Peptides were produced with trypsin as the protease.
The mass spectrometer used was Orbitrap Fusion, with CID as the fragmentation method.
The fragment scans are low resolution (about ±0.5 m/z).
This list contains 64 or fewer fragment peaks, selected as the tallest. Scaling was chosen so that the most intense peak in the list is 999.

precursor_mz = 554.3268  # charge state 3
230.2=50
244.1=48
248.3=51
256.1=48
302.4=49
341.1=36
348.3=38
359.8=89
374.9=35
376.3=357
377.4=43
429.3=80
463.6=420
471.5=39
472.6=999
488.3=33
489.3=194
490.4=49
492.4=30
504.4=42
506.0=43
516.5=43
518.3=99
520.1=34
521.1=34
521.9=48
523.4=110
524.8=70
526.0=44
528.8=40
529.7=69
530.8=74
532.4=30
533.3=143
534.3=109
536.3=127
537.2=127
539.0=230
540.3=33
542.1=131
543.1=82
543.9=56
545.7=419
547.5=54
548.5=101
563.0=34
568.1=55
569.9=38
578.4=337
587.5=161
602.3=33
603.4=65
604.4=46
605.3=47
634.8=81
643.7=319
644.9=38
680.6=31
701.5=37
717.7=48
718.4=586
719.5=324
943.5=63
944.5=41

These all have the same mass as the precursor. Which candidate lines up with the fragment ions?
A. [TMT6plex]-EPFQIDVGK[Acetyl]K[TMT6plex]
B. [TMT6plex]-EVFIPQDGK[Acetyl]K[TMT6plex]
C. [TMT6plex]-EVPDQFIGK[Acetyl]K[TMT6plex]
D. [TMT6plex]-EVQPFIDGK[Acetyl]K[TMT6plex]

It's B: [TMT6plex]-EVFIPQDGK[Acetyl]K[TMT6plex]. Matches among the b and y ions: 5 for A, 11 for B, 5 for C and 9 for D.

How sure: good, 95%
Marked peaks:
376.3  y1
603.4  y3
528.8  y7++
602.3  y8++
605.3  b3
643.7  b9++
359.8  y4++ or b4++
472.6  y6++ or b6++
634.8  b9-NH3++ or b9-H2O++
718.4  y4 or b4
548.5  precursor-H2O+++
377.4  y1 isotope